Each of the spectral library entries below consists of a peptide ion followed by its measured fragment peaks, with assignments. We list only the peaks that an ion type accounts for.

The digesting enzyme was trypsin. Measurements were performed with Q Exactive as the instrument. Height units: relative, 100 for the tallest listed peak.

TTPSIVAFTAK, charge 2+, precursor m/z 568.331
86.100 26 imm(L/I)
130.090 52 y1-17
175.116 53 a2
185.100 36 b2-18
203.108 34 b2
218.153 35 y2
298.183 90 int PSI
301.193 33 y3-18
319.207 83 y3
371.236 42 int SIVA
467.279 25 y9^2+
537.311 38 y5
636.374 58 y6
670.366 23 b7
749.468 69 y7
836.494 100 y8
915.527 20 y9-18
933.554 97 y9
Conf.: almost certain